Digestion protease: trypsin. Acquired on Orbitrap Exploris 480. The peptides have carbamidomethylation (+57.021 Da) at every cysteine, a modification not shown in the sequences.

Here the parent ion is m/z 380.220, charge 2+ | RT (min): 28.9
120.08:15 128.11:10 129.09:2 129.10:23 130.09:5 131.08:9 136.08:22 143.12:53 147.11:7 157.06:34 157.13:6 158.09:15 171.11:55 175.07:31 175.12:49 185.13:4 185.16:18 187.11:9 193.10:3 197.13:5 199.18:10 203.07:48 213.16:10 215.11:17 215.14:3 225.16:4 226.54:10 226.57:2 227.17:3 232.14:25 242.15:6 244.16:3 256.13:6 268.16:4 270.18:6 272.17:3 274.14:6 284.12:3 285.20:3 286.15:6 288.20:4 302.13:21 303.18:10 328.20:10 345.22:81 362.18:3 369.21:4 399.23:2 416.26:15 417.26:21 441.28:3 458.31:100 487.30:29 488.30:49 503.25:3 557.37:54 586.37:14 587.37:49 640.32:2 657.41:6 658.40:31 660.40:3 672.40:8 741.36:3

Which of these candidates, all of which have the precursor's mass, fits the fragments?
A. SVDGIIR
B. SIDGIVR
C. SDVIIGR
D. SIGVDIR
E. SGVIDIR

Pick C, SDVIIGR. Matched b and y ions stand at 6 for A, 2 for B, 8 for C, 3 for D and 3 for E.

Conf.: very strong
Peak identities: 175.12 = y1; 232.14 = y2; 345.22 = y3; 458.31 = y4; 557.37 = y5; 672.40 = y6; 203.07 = b2; 302.13 = b3; 158.09 = y1-17; 215.11 = y2-17; 328.20 = y3-17; 441.28 = y4-17; 284.12 = b3-18; 175.07 = a2; 274.14 = a3; 185.16 = internal VI-28; 199.18 = internal II-28; 213.16 = internal VI; 227.17 = internal II
Another precursor seems to contribute: VAVALAGR, 2+, precursor 378.74. Ions: 171.11 = b2; 270.18 = b3; 303.18 = y3; 416.26 = y4; 487.30 = y5; 586.37 = y6; 657.41 = y7